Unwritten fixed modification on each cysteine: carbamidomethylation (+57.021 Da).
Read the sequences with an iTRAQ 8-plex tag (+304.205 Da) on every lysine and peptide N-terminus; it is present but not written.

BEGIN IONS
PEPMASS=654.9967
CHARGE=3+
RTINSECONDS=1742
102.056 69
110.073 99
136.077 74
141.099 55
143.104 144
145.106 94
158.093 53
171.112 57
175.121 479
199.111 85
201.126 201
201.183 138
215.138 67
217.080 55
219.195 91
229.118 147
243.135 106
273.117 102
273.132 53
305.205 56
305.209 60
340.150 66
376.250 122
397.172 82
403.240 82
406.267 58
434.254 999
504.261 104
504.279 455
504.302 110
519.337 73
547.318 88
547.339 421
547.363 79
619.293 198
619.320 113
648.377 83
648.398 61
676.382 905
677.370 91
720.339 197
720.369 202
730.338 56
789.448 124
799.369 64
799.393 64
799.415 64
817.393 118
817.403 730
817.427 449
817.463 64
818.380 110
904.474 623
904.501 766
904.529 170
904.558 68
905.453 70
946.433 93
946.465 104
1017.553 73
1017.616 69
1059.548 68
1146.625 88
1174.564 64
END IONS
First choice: EIEIDIEPTDTIDR
Probability correct: 99%
Formula: C77[13C]7H139N20[15N]O32; Calculated monoisotopic mass: 1962.0100 Da; Explained intensity: 58%; Cleavages seen: 11 of 13; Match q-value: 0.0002; Residues whose order the peaks leave open: T11-D13
Labelled peaks: [(102.056, "imm. E"), (158.093, "y1-NH3"), (175.121, "y1"), (215.138, "internal-TI"), (217.080, "internal-TD"), (229.118, "internal-ID"), (243.135, "internal-IE"), (273.117, "y2-NH3"), (406.267, "a1"), (434.254, "b1"), (504.279, "y4"), (519.337, "a2"), (547.339, "b2"), (619.293, "y5"), (648.377, "a3"), (676.382, "b3"), (720.339, "y6"), (799.393, "y7-H2O"), (817.403, "y7"), (904.501, "b5"), (946.433, "y8"), (1059.548, "y9"), (1146.625, "b7"), (1174.564, "y10")]

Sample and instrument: The sample comes from Arachis hypogaea. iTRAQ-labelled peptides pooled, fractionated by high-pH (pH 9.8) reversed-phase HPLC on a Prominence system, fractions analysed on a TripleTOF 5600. Recorded for this sample: run type: fraction series; material: shell; extract: high-pH reversed-phase peptide fraction; itraq channels: mixed treatment conditions. Protease for the digest: trypsin. Measurements were performed with TripleTOF 5600 as the instrument.